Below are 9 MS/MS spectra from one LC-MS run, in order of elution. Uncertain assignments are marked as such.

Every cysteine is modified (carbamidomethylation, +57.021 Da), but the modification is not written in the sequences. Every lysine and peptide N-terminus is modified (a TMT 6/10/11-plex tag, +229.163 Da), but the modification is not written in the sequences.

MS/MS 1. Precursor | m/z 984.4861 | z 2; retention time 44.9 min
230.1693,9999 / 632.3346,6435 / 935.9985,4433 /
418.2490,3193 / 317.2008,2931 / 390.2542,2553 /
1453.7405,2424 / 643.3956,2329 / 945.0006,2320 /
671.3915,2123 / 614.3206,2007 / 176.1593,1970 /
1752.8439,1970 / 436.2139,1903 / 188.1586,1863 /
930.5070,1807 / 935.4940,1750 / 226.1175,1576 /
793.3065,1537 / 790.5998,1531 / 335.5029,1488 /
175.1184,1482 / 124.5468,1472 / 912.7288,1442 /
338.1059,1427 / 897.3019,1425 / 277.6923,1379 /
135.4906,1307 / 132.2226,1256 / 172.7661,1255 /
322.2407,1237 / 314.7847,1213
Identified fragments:
- y1, 175.1184
- y4, 436.2139
- y6, 632.3346
- b1, 317.2008
- b2, 418.2490
- b5, 671.3915
- b8, 930.5070
- y6-H2O, 614.3206
- a2, 390.2542
- a5, 643.3956
- prec-H3PO4(2+), 935.4940
- tag ion, 230.1693
Ranking:
1. STPGVASTPQT[Phospho]PVSSSR	fairly high, 85%

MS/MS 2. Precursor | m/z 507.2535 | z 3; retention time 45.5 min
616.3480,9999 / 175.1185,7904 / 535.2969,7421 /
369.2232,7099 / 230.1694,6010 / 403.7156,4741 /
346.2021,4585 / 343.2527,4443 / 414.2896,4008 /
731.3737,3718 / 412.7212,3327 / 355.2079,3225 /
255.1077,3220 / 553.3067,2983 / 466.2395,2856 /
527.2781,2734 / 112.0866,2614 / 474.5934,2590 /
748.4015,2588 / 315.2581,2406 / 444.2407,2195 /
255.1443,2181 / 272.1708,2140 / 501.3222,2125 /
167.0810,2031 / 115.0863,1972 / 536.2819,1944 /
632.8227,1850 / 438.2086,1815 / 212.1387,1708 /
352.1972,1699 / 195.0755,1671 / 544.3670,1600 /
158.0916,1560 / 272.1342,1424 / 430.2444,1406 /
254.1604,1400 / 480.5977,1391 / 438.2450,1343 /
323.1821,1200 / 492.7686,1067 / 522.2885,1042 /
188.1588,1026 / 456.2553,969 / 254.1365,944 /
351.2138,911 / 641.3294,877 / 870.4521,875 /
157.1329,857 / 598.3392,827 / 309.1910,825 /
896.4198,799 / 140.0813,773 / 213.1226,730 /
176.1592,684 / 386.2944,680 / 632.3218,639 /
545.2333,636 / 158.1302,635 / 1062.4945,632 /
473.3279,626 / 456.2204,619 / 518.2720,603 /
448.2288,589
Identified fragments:
- y1, 175.1185
- y2, 272.1708
- y3, 369.2232
- b1, 343.2527
- b2, 414.2896
- b3, 501.3222
- b4, 616.3480
- b5, 731.3737
- b6(2+), 444.2407
- b7(2+), 492.7686
- y1-NH3, 158.0916
- y2-H2O, 254.1604
- y2-NH3, 255.1443
- y3-H2O, 351.2138
- y3-NH3, 352.1972
- y4-H3PO4, 438.2450
- y5-H3PO4, 535.2969
- y6-H3PO4(2+), 346.2021
- y7-H3PO4(2+), 403.7156
- b4-H2O, 598.3392
- b6-NH3, 870.4521
- b8-H3PO4(2+), 527.2781
- a1, 315.2581
- a2, 386.2944
- a3, 473.3279
- prec-H3PO4(3+), 474.5934
- DR internal, 272.1342
- Imm-R-NH3, 112.0866
- tag ion, 230.1694
Ranking:
1. LASDDRPS[Phospho]PPR	high, 99%

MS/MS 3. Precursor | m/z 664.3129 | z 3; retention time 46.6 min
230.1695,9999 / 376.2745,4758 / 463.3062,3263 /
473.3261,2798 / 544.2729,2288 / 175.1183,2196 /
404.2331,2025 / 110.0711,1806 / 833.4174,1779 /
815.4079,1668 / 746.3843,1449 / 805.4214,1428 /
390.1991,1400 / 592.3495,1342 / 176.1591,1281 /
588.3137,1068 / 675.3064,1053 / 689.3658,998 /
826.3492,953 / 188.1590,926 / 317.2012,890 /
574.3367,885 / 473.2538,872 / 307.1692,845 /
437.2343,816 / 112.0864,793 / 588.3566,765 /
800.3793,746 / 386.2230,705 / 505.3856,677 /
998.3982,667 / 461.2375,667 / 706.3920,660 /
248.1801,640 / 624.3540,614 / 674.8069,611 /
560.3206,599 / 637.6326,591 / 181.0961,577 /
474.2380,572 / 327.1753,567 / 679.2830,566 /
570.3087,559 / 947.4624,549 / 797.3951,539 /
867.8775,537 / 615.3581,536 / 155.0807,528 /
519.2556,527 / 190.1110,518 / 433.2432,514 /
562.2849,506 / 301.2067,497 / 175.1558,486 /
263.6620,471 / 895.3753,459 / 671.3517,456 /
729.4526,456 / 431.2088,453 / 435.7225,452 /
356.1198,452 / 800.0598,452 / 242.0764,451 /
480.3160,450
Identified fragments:
- y1, 376.2745
- y2, 463.3062
- y3, 592.3495
- y4, 706.3920
- b1, 317.2012
- b2, 404.2331
- b4, 588.3137
- b5, 689.3658
- b6, 746.3843
- b7, 833.4174
- y3-H2O, 574.3367
- y7-H3PO4, 947.4624
- y7-H3PO4(2+), 474.2380
- b2-H2O, 386.2230
- b4-H2O, 570.3087
- b5-H2O, 671.3517
- b7-H2O, 815.4079
- a4, 560.3206
- a7, 805.4214
- tag ion, 230.1695
Ranking:
1. SSPSTGSLDS[Phospho]GNESK	fairly high, 90%

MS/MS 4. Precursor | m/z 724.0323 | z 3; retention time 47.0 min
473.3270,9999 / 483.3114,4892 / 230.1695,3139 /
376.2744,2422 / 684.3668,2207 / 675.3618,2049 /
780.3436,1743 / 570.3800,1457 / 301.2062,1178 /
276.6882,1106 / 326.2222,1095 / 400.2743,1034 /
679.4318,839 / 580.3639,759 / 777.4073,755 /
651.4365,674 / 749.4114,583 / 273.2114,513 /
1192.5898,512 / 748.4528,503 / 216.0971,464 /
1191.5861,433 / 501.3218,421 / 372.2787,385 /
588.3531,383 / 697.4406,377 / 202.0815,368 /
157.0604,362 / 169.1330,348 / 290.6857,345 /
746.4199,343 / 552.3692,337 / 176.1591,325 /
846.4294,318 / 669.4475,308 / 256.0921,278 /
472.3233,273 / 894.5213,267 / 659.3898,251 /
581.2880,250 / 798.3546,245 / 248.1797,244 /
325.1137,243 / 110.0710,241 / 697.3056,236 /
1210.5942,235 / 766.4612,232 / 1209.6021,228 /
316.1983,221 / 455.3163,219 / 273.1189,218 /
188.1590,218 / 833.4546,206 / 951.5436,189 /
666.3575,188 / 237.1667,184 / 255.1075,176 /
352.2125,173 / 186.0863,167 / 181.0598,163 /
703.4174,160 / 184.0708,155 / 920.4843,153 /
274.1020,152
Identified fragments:
- y1, 376.2744
- y2, 473.3270
- y2(2+), 237.1667
- y3, 588.3531
- y4, 659.3898
- y5, 746.4199
- y6, 833.4546
- y7, 920.4843
- b1, 301.2062
- b2, 400.2743
- b3, 581.2880
- b5, 777.4073
- y2-H2O, 455.3163
- b3-H3PO4, 483.3114
- b4-H3PO4, 580.3639
- b5-H3PO4, 679.4318
- b6-H3PO4, 766.4612
- b6-H2O, 846.4294
- b7-H3PO4, 894.5213
- b8-H3PO4, 951.5436
- a1, 273.2114
- a2, 372.2787
- a5, 749.4114
- SN-H2O internal, 184.0708
- QG internal, 186.0863
- SN internal, 202.0815
- SQ internal, 216.0971
- SQG-H2O internal, 255.1075
- SAD-H2O internal, 256.0921
- SQG internal, 273.1189
- SAD internal, 274.1020
- tag ion, 230.1695
Ranking:
1. AVT[Phospho]PVSQGSNSSSADPK	high, 99%

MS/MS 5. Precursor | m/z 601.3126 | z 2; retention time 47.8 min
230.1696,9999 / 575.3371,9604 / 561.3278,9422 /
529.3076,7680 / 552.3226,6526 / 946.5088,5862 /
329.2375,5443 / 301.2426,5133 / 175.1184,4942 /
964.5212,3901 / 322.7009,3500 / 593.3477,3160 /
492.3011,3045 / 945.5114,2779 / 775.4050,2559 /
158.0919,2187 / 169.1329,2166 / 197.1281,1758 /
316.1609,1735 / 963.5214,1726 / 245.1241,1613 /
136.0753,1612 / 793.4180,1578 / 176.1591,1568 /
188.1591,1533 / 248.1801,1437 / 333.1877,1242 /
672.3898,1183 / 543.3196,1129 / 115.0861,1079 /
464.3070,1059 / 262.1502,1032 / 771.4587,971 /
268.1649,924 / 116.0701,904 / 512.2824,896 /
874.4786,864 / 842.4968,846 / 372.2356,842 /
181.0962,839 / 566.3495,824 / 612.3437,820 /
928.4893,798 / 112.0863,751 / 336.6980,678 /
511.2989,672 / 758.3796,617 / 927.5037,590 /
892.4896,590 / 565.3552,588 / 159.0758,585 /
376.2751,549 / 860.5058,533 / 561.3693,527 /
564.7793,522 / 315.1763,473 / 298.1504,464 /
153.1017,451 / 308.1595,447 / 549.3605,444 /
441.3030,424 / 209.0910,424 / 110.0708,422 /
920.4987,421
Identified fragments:
- y1, 175.1184
- y2, 262.1502
- y3, 333.1877
- y5, 529.3076
- b1, 329.2375
- b2, 492.3011
- y1-NH3, 158.0919
- y2-NH3, 245.1241
- y3-H2O, 315.1763
- y3-NH3, 316.1609
- y5-H2O, 511.2989
- y5-NH3, 512.2824
- y6-H3PO4, 612.3437
- y7-H3PO4, 775.4050
- b3-H3PO4, 575.3371
- b4-H3PO4, 672.3898
- b5-H3PO4, 771.4587
- b6-H3PO4, 842.4968
- a1, 301.2426
- a2, 464.3070
- prec-H3PO4(2+), 552.3226
- AS internal, 159.0758
- PV-CO internal, 169.1329
- PV internal, 197.1281
- PVA internal, 268.1649
- Imm-R-NH3, 112.0863
- Imm-Y, 136.0753
- tag ion, 230.1696
Ranking:
1. VYT[Phospho]PVASR	high, 99%

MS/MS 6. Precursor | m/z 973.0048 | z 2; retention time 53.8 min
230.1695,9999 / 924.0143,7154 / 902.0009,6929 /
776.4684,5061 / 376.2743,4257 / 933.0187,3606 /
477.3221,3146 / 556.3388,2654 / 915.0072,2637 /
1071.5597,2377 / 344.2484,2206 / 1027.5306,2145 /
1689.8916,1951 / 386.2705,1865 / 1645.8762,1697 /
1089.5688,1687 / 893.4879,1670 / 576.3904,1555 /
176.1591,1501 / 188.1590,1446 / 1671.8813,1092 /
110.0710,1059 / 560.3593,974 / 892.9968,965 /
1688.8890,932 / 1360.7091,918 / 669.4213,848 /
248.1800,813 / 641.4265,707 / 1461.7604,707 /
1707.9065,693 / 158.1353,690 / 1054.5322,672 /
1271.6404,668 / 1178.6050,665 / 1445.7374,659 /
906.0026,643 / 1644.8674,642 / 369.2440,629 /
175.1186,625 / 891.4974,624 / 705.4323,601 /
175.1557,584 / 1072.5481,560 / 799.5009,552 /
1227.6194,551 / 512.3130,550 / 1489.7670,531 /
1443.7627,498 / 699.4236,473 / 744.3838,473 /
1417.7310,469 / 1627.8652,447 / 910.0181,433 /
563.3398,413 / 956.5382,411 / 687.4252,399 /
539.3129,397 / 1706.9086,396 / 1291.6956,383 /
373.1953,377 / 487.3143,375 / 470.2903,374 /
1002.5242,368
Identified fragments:
- y1, 376.2743
- y2, 477.3221
- y3, 576.3904
- y4, 705.4323
- y5, 776.4684
- y6, 891.4974
- y9, 1178.6050
- y10, 1291.6956
- b1, 386.2705
- b2, 487.3143
- y4-H2O, 687.4252
- y7-H2O, 1002.5242
- y11-H3PO4, 1360.7091
- y12-H3PO4, 1461.7604
- b2-NH3, 470.2903
- b3-H3PO4, 556.3388
- b4-H3PO4, 669.4213
- b7-H3PO4, 956.5382
- b8-H3PO4, 1071.5597
- b10-H3PO4, 1271.6404
- prec-H3PO4(2+), 924.0143
- tag ion, 230.1695
Ranking:
1. RTS[Phospho]LSAEDAEVTK	high, 98%

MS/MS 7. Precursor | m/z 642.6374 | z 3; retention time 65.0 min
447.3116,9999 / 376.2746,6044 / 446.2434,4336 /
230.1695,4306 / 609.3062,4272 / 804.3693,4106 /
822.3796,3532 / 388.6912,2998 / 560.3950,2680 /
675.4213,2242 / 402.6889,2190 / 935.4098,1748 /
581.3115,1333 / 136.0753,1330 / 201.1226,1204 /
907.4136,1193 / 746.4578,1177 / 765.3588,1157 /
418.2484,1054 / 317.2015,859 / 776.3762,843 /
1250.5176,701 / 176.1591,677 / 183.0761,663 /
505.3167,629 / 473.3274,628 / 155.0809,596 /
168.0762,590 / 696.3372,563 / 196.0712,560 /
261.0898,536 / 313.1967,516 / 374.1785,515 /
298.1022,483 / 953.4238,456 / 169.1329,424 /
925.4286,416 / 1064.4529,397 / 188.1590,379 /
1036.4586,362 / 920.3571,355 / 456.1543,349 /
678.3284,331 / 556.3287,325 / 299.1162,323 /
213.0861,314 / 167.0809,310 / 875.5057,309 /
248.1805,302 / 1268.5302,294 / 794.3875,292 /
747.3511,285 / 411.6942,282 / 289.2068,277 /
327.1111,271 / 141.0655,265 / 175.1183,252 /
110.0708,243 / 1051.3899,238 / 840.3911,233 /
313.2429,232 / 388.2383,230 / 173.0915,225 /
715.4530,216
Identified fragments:
- y1, 376.2746
- y2, 447.3116
- y3, 560.3950
- y4, 675.4213
- y5, 746.4578
- y6, 875.5057
- b1, 317.2015
- b2, 446.2434
- b3, 609.3062
- b4, 696.3372
- b6, 920.3571
- b7, 1051.3899
- b4-H2O, 678.3284
- b5-H3PO4, 765.3588
- b6-H3PO4, 822.3796
- b7-H3PO4, 953.4238
- b10-H3PO4, 1268.5302
- a1, 289.2068
- a2, 418.2484
- a3, 581.3115
- ME internal, 261.0898
- Imm-Y, 136.0753
- tag ion, 230.1695
Ranking:
1. SEYSS[Phospho]GMEADIAK	high, 98%

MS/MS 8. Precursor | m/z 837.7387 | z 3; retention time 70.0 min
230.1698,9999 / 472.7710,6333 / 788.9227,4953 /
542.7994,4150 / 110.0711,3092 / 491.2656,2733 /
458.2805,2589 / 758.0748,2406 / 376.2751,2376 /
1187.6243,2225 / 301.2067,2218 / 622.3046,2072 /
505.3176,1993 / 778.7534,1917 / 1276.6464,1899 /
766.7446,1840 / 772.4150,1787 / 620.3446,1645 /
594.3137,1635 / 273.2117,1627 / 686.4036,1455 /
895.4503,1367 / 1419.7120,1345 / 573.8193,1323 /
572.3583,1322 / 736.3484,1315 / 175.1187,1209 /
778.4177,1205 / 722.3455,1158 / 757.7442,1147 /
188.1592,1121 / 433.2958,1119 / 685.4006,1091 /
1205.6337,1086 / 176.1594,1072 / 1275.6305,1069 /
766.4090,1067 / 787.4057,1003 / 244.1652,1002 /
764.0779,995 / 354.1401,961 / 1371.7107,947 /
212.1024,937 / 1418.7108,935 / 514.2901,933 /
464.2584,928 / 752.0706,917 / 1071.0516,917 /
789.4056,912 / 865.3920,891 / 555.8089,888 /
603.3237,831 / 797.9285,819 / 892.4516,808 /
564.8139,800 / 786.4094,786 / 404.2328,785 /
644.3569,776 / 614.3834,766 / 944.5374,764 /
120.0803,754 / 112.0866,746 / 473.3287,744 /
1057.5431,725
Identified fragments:
- y1, 376.2751
- y2, 505.3176
- y3, 620.3446
- y6, 944.5374
- y6(2+), 472.7710
- b2, 458.2805
- b3, 614.3834
- y3-NH3, 603.3237
- y6-NH3(2+), 464.2584
- y7-H3PO4(2+), 514.2901
- y8-H3PO4(2+), 564.8139
- b8-H3PO4, 1187.6243
- b8-H3PO4(2+), 594.3137
- Imm-R-NH3, 112.0866
- Imm-F, 120.0803
- tag ion, 230.1698
Ranking:
1. LDRS[Phospho]FLEDTT[Phospho]PARDEK	fairly high, 90%

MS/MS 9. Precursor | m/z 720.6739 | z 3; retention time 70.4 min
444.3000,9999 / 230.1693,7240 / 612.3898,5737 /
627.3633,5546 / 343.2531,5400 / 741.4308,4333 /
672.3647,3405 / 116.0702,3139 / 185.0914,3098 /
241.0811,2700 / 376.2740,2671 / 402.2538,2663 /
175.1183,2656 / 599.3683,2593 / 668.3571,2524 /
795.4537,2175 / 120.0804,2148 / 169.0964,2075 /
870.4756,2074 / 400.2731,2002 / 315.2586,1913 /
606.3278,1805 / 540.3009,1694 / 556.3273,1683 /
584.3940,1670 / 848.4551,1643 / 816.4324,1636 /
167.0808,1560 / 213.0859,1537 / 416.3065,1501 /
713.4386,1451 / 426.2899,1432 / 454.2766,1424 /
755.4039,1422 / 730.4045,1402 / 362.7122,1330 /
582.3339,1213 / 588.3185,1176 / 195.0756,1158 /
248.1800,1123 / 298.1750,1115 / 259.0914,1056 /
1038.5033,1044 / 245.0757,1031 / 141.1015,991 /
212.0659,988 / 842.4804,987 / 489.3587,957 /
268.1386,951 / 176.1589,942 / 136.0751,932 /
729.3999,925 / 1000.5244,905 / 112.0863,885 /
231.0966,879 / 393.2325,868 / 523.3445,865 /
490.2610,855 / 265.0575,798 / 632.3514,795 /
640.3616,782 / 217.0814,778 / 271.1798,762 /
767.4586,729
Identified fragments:
- y1, 175.1183
- y6, 672.3647
- b2, 402.2538
- b4, 556.3273
- b5, 627.3633
- b7, 795.4537
- y7-H3PO4, 755.4039
- a5, 599.3683
- a7, 767.4586
- Imm-R-NH3, 112.0863
- tag ion, 230.1693
Ranking:
1. ATPGAPALT[Phospho]SMT[Phospho]PTAVER	low, 45%
2. ATPGAPALTS[Phospho]MT[Phospho]PTAVER	low, 45%

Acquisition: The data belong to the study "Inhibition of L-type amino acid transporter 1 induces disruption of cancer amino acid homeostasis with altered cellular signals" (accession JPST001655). The sample material stems from Homo sapiens. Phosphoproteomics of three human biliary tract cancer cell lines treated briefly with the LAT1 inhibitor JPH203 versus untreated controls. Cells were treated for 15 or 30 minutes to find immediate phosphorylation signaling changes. Recorded for this sample: material: biliary tract cancer cells; strain: KKU-055; time: 30 min; extract: Fe(III)-IMAC phosphopeptide enrichment. Digest: trypsin. The instrument in this experiment was Q Exactive.